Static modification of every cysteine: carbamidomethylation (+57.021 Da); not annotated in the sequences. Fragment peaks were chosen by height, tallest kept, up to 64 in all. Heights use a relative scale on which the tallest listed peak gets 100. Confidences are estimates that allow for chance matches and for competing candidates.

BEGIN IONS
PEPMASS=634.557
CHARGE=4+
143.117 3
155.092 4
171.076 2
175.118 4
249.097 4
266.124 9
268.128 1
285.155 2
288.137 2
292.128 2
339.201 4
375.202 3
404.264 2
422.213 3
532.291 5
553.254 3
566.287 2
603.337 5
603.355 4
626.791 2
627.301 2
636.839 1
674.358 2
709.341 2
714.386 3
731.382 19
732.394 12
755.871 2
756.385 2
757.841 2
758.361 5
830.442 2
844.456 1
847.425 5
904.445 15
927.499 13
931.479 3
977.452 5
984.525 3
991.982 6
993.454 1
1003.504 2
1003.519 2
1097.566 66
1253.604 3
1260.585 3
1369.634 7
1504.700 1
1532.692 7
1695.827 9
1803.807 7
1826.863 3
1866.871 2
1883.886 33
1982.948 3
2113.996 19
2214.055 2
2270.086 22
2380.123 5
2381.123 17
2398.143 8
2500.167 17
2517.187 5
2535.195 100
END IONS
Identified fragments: 175.12 is y1; 404.26 is y3; 603.36 is y5; 732.39 is y6; 847.43 is y7; 904.45 is y8; 1003.52 is y9; 1253.60 is y11; 627.30 is y11++; 755.87 is y13++; 1695.83 is y15; 1826.86 is y16; 1883.89 is y17; 1982.95 is y18; 991.98 is y18++; 2114.00 is y19; 2270.09 is y21; 2398.14 is y22; 266.12 is b2; 422.21 is b4; 553.25 is b5; 709.34 is b7; 1369.63 is b13; 1532.69 is b14; 1803.81 is b17; 714.39 is y6-H2O; 1866.87 is y17-NH3; 2380.12 is y22-H2O; 2381.12 is y22-NH3; 249.10 is b2-NH3; 268.13 is b5-H2O++; 757.84 is b14-H2O++; 1504.70 is a14; 2535.20 is parent; 285.16 is internal-QGV; 288.14 is internal-GVM
Possible peptides:
1) HQGVMVGMGQK(+14.02)DSYVGDEAQSK(+14.02)R [medium]
2) HQGVMVGMGQKD(+14.02)SYVGDEAQSK(+14.02)R [very low]
The site of the modification is ambiguous.
Measured neutral mass: 2534.199 Da

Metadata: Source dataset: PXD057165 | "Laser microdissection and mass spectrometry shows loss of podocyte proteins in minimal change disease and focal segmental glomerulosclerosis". The analysed material came from Homo sapiens. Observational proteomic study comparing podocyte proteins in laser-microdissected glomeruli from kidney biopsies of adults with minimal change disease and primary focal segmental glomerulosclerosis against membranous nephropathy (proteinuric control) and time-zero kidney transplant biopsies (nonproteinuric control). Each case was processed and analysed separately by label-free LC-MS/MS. Experimental condition: material: kidney glomeruli (laser-microdissected, FFPE biopsy); clinical group: membranous nephropathy. The proteins had been digested by trypsin. The data come from Q Exactive.